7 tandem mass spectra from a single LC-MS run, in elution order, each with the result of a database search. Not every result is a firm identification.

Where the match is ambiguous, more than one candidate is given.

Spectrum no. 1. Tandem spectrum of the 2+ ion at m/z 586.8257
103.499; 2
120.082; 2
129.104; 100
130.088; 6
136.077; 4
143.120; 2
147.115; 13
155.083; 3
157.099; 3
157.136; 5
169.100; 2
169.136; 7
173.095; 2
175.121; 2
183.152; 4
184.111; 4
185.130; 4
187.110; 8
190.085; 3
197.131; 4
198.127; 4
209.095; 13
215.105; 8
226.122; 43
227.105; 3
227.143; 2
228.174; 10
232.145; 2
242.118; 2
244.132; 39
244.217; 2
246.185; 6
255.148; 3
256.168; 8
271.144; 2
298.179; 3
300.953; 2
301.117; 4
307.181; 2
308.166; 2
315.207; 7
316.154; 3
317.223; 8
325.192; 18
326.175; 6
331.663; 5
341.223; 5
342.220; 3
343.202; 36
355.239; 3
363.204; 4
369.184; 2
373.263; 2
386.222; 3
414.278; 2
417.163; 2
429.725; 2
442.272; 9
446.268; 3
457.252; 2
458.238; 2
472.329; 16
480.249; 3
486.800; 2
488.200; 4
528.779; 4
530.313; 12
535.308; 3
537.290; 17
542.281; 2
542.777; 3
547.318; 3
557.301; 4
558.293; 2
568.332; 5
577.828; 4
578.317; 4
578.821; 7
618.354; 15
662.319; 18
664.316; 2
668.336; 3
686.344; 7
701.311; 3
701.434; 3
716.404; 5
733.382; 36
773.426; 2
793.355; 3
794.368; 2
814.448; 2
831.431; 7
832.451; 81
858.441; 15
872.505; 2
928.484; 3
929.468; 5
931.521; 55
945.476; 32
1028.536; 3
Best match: VKNDEDVRVV
Confidence: 0.90
Other possibilities: none found
Monoisotopic mass: 1171.6197 Da; Bonds covered: 6 of 9; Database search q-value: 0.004; Order not shown by the fragments: E5-D6, R8-V10
Fragment ions: y3+ +RVV at 373.263, y4+ +V at 472.329, y6+ +ED at 716.404, y7+ +D at 831.431, y8+ +N at 945.476, y9++ +K at 537.290, b2+ +VK at 228.174, b3+ +N at 342.220, b4+ +D at 457.252, y9-NH3++ at 528.779, b3-NH3+ at 325.192, p-NH3++ at 578.317

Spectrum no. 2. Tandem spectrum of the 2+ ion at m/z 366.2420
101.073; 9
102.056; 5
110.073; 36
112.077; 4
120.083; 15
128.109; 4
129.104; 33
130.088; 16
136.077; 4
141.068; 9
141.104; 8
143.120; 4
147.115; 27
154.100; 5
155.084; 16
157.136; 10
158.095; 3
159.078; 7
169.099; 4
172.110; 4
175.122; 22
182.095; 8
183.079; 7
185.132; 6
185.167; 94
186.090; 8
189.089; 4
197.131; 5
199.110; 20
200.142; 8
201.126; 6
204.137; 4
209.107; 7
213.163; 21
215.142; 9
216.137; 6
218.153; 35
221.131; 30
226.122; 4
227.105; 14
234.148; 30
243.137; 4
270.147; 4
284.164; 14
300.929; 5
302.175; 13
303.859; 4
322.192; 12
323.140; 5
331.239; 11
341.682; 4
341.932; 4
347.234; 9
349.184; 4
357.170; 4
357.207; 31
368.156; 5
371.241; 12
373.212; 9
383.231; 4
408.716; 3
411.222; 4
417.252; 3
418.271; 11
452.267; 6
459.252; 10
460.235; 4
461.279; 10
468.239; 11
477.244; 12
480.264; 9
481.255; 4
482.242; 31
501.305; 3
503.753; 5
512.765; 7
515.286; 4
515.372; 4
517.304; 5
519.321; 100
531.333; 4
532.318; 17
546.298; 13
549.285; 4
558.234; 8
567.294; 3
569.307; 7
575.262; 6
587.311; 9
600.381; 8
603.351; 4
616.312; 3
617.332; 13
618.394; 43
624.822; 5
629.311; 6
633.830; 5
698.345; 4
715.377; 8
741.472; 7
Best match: IVTSIAK
Confidence: 0.99
Other possibilities: none found
Monoisotopic mass: 730.4589 Da; Bonds covered: 6 of 6; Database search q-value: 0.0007; Order not shown by the fragments: none
Fragment ions: y1+ +K at 147.115, y2+ +A at 218.153, y3+ +I at 331.239, y4+ +S at 418.271, y5+ +T at 519.321, y6+ +V at 618.394, b2+ +IV at 213.163, y1-H2O+ at 129.104, y1-NH3+ at 130.088, y2-H2O+ at 200.142, y2-NH3+ at 201.126, y5-H2O+ at 501.305, y6-H2O+ at 600.381, b4-H2O+ at 383.231, a2+ at 185.167, TSI-H2O internal at 284.164, TSI internal at 302.175, TSIA internal at 373.212

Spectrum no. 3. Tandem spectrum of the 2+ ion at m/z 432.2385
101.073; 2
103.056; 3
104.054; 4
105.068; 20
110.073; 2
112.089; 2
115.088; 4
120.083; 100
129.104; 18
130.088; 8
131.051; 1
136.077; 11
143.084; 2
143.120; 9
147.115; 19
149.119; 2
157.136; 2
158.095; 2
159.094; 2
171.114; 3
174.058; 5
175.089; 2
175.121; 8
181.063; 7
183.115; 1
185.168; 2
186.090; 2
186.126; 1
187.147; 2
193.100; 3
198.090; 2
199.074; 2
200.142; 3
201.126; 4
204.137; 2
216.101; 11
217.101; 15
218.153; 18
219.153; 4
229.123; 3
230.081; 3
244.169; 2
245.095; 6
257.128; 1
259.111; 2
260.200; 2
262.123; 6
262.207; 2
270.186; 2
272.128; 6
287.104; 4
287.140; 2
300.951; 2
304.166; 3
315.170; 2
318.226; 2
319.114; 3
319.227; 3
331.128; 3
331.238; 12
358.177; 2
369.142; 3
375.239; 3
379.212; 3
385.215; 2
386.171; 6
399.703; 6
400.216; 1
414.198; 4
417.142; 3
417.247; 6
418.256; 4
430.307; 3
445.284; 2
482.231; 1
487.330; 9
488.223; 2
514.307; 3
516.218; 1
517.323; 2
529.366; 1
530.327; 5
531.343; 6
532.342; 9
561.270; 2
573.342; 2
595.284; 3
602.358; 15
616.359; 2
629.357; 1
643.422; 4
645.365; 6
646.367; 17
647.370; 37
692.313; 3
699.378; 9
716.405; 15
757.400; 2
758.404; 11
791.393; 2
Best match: FNDGVIAK
Confidence: 0.99
Other possibilities: none found
Monoisotopic mass: 862.4549 Da; Bonds covered: 7 of 7; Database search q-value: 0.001; Order not shown by the fragments: none
Fragment ions: y1+ +K at 147.115, y2+ +A at 218.153, y3+ +I at 331.238, y4+ +V at 430.307, y5+ +G at 487.330, y5++ at 244.169, y6+ +D at 602.358, y7+ +N at 716.405, b2+ +FN at 262.123, y1-H2O+ at 129.104, y1-NH3+ at 130.088, y2-H2O+ at 200.142, y2-NH3+ at 201.126, y7-NH3+ at 699.378, b2-NH3+ at 245.095, b4-NH3+ at 417.142, b5-NH3+ at 516.218, GVI internal at 270.186, DGV internal at 272.128, NDG internal at 287.104, DGVI internal at 385.215, NDGV internal at 386.171, immonium F at 120.083

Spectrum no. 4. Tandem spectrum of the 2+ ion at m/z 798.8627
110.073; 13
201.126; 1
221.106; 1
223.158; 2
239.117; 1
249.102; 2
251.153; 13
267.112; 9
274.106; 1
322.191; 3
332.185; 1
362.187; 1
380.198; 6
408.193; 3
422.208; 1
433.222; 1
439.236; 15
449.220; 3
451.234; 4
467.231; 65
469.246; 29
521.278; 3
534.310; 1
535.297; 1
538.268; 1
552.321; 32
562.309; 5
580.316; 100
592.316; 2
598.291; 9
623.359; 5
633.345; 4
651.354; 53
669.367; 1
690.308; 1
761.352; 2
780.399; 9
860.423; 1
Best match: AADM[+15.9949]ANFVAGANEDGK
Confidence: 0.60
Other possibilities: none found
Fragment ions: y7+ at 690.308, y8+ +A at 761.352, y9+ +V at 860.423

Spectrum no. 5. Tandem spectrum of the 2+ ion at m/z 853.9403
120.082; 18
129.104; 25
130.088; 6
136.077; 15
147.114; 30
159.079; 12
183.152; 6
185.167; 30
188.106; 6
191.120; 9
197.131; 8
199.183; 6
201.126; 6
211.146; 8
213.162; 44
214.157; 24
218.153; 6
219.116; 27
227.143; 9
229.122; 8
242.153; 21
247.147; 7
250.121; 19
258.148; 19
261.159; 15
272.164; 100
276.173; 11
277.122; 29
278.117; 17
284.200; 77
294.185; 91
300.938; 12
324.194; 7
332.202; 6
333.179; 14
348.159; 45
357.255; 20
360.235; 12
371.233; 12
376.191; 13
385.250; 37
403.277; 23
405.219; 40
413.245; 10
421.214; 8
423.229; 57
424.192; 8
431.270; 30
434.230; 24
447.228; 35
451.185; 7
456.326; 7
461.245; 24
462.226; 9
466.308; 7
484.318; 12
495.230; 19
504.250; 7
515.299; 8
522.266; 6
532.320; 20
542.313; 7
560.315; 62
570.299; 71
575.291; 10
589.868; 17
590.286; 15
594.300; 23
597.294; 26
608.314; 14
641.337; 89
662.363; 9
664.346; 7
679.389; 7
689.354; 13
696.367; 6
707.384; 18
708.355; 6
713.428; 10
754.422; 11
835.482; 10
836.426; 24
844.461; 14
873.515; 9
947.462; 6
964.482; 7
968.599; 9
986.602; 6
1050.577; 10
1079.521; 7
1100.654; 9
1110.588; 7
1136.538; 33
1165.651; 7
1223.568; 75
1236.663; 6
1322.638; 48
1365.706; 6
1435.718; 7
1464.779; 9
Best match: TGLIVSGDQFVQDEAK
Confidence: 0.90
Other possibilities: none found
Monoisotopic mass: 1705.8523 Da; Bonds covered: 13 of 15; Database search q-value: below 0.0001; Order not shown by the fragments: T1-G2, D13-E14
Fragment ions: y1+ +K at 147.114, y2+ +A at 218.153, y4+ +DE at 462.226, y5+ +Q at 590.286, y6+ +V at 689.354, y7+ +F at 836.426, y8+ +Q at 964.482, y9+ +D at 1079.521, y10+ +G at 1136.538, y11+ +S at 1223.568, y12+ +V at 1322.638, y13+ +I at 1435.718, b2+ +TG at 159.079, b3+ +L at 272.164, b4+ +I at 385.250, b5+ +V at 484.318, y1-H2O+ at 129.104, y1-NH3+ at 130.088, y2-NH3+ at 201.126, y8-NH3+ at 947.462, b5-H2O+ at 466.308, a4+ at 357.255, a5+ at 456.326, GLI internal at 284.200, immonium F at 120.082

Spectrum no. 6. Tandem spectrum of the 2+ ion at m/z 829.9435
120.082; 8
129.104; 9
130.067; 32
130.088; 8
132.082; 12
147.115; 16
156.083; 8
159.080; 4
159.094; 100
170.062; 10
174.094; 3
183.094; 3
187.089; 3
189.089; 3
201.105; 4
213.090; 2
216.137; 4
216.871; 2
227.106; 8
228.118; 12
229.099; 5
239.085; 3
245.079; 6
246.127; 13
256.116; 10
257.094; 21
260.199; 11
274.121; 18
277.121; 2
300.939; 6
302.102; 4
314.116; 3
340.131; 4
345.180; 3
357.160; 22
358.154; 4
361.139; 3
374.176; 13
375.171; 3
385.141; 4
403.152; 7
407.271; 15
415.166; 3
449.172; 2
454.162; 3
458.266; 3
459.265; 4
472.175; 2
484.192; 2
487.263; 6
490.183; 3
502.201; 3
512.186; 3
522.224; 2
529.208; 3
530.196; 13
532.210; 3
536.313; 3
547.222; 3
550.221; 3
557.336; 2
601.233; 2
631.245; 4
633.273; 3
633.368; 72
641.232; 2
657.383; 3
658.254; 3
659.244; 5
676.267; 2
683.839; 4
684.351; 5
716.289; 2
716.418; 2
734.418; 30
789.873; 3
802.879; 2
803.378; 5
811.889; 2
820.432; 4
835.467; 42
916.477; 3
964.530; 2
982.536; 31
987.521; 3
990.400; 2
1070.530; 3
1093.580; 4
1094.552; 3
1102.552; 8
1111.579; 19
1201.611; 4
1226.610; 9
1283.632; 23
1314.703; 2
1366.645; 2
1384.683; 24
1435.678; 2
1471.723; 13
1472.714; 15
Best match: SKELVDALDALEAER
Confidence: 0.90
Other possibilities: none found
Monoisotopic mass: 1657.8523 Da; Bonds covered: 6 of 14; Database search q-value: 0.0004; Order not shown by the fragments: S1-K2, L8-R15
Fragment ions: y8+ at 916.477, y9+ +A at 987.521, y10+ +D at 1102.552, y11+ +V at 1201.611, y12+ +L at 1314.703, b2+ +SK at 216.137, b3+ +E at 345.180, b4+ +L at 458.266, b5+ +V at 557.336
Likely co-fragmented peptide: WSTGDEFTTPEFIK (2+, m/z 829.40): y1+ at 147.115, y2+ at 260.199, b2+ at 274.121, b3+ at 375.171, y3+ at 407.271, y4+ at 536.313, b5+ at 547.222, y5+ at 633.368, b6+ at 676.267, y6+ at 734.418, y7+ at 835.467, y8+ at 982.536, y9+ at 1111.579, y10+ at 1226.610, y11+ at 1283.632, y12+ at 1384.683

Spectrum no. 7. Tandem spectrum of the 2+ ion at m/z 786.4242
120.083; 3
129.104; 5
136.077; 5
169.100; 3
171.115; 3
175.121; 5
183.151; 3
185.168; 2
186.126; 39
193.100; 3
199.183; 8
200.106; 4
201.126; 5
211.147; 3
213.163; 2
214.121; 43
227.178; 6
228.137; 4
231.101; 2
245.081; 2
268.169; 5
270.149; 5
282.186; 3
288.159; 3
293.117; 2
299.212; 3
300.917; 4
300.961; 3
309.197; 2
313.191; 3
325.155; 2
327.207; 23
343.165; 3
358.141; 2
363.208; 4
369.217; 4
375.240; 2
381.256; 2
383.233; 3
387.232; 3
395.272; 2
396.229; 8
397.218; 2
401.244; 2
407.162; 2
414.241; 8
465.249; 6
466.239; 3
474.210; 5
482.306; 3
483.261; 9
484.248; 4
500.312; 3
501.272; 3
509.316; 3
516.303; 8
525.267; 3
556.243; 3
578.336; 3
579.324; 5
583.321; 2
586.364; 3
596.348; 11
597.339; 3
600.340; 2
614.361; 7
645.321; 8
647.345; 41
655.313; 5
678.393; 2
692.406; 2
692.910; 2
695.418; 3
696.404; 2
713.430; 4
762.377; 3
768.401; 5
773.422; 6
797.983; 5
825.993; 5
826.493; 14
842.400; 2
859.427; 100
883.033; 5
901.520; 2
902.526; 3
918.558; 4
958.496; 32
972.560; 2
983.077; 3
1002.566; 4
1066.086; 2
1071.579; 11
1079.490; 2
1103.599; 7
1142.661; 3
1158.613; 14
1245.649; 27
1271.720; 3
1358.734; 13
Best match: NVLSSLVPDMPIMR
Confidence: 0.90
Other possibilities: none found
Monoisotopic mass: 1570.8211 Da; Bonds covered: 10 of 13; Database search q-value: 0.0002; Order not shown by the fragments: N1-V2, P11-M13
Fragment ions: y1+ +R at 175.121, y4+ +PIM at 516.303, y5+ +M at 647.345, y6+ +D at 762.377, y7+ +P at 859.427, y8+ +V at 958.496, y9+ +L at 1071.579, y10+ +S at 1158.613, y11+ +S at 1245.649, y12+ +L at 1358.734, b2+ +NV at 214.121, b3+ +L at 327.207, b4+ +S at 414.241, b5+ +S at 501.272, b6+ +L at 614.361, b7+ +V at 713.430, y7-NH3+ at 842.400, b3-H2O+ at 309.197, b4-H2O+ at 396.229, b5-H2O+ at 483.261, b5-NH3+ at 484.248, b6-H2O+ at 596.348, b7-H2O+ at 695.418, b7-NH3+ at 696.404, a2+ at 186.126, a3+ at 299.212, a6+ at 586.364, PI-CO internal at 183.151, VL-CO internal at 185.168, LS internal at 201.126, PI internal at 211.147, VL internal at 213.163, LSS-H2O internal at 270.149, LSS internal at 288.159, VLSS internal at 387.232, LSSL internal at 401.244
Likely co-fragmented peptide: LGGYEAIGPILQGLAKPVSDLSR (3+, m/z 785.45): b2+ at 171.115, b3+ at 228.137, y3+ at 375.240, y7+ at 773.422, y8+ at 901.520, y9+ at 972.560, y11+ at 1142.661

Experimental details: Sample details: material: bacterial cells; medium: meat simulation medium; time: exponential growth phase. Digest: trypsin. These are HCD spectra acquired on Q Exactive HF-X.